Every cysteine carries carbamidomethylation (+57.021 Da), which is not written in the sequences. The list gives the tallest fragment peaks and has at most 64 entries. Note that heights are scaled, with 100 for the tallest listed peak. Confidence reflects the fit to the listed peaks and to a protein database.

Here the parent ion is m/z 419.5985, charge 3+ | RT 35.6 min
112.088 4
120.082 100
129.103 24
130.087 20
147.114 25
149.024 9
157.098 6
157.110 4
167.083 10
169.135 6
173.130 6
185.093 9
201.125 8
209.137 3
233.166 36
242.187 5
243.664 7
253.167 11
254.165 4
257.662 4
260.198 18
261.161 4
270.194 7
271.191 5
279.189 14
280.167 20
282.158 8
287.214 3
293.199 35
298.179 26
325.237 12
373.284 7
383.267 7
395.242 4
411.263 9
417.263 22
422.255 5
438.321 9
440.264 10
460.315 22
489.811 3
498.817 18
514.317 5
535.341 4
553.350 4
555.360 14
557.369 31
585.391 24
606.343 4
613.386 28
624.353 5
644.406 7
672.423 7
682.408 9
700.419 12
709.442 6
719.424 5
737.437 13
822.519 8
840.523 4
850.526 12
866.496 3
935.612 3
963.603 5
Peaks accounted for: 147.114 y1, 260.198 y2, 373.284 y3, 460.315 y4, 557.369 y5, 279.189 y5^2, 644.406 y6, 840.523 y8, 498.817 y9^2, 555.360 y10^2, 261.161 b2, 417.263 b3, 209.137 b3^2, 514.317 b4, 257.662 b4^2, 613.386 b5, 700.419 b6, 129.103 y1-H2O, 130.087 y1-NH3, 242.187 y2-H2O, 822.519 y8-H2O, 489.811 y9-H2O^2, 682.408 b6-H2O, 866.496 b8-H2O, 233.166 a2, 585.391 a5, 672.423 a6, 157.098 internal SP-CO, 167.083 internal SP-H2O, 173.130 internal SL-CO, 185.093 internal SP, 201.125 internal SL, 254.165 internal RP, 270.194 internal IR, 280.167 internal PSL-H2O, 298.179 internal PSL, 411.263 internal PSLL, 440.264 internal RPVS, 112.088 Imm-R-NH3, 120.082 Imm-F
Best match: FIRPVSPSLLK [almost certain, 99%]
PTMs: none; Calculated mass: 1255.7652 Da; Precursor error: +6.7 ppm; Protein match: piRNA biogenesis protein EXD1 (EXD1, Q8NHP7); Location: 237-247; Observed mass: 1255.774 Da; Residues the ladder does not order: none

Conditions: The biological source of the sample is Homo sapiens. Fragmentation used: HCD.